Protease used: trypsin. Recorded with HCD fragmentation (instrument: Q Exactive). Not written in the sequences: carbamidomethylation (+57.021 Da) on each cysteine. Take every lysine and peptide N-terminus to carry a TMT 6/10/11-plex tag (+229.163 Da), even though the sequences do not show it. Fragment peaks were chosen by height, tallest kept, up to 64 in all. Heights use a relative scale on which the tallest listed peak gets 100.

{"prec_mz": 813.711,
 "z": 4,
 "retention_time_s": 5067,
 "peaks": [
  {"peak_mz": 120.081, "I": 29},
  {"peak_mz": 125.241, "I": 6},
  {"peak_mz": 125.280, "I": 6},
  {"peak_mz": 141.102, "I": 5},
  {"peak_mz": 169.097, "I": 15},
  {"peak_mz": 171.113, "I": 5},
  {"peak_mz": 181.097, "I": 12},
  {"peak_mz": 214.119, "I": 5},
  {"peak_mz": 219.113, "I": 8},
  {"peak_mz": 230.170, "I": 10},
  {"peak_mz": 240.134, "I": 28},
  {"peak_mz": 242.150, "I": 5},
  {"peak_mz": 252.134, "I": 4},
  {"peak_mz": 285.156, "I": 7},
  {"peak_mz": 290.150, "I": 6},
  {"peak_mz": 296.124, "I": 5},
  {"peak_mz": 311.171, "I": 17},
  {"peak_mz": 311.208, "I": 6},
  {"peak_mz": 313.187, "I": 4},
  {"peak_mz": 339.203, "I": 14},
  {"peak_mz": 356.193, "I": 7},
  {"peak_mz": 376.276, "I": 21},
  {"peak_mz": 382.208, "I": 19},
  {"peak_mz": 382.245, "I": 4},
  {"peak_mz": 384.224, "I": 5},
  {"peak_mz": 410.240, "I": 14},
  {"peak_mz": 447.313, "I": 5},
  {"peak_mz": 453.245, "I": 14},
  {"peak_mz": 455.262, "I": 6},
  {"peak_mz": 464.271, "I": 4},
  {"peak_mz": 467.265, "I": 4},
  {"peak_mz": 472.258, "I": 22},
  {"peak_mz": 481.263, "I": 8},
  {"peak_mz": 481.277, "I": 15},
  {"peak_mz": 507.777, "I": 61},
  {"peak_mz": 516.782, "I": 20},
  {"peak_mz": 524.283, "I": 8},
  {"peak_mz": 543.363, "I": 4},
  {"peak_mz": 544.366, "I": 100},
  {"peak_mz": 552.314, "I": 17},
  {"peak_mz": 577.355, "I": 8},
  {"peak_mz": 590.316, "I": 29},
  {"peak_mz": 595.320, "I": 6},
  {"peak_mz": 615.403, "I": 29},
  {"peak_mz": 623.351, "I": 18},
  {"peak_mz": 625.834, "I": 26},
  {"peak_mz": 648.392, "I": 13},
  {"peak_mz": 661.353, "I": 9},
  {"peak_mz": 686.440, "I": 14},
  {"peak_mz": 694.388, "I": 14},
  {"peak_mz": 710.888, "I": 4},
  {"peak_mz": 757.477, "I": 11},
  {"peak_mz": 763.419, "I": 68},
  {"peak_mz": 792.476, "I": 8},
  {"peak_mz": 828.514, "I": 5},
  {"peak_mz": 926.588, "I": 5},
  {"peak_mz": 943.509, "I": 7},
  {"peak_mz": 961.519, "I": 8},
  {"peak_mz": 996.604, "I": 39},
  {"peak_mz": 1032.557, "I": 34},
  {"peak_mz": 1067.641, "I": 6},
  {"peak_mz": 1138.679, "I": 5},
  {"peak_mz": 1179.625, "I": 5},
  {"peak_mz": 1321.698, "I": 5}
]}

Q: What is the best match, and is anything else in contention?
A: AYLADPTAFAAVAAPAAVAAAAAPAAAAAPAK (high, 99%)

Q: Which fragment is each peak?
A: Imm-F = 120.081; internal-AP-CO = 141.102; internal-AP = 169.097; internal-AV = 171.113; internal-AAA = 214.119; internal-AF = 219.113; cleaved tag = 230.170; internal-AAP = 240.134; internal-AAV = 242.150; internal-AAAA = 285.156; internal-AFA = 290.150; internal-AAPA = 311.171; internal-AAVA = 313.187; internal-VAAP = 339.203; y1 = 376.276; internal-PAAAA = 382.208; internal-PAAVA = 410.240; y2 = 447.313; internal-PAAAAA = 453.245; b2 = 464.271; internal-PAAVAA = 481.277; y3 = 544.366; b3 = 577.355; y4 = 615.403; b4 = 648.392; y5 = 686.440; y6 = 757.477; b5 = 763.419; y7 = 828.514; b7-H2O = 943.509; b7 = 961.519; y9 = 996.604; b8 = 1032.557; y10 = 1067.641; y11 = 1138.679; b9 = 1179.625; b11 = 1321.698

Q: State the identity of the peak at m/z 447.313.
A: m/z 447.313 = y2; the last 2 residues (AK), charge 1+.

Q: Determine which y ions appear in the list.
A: y1, y2, y3, y4, y5, y6, y7, y9, y10 and y11.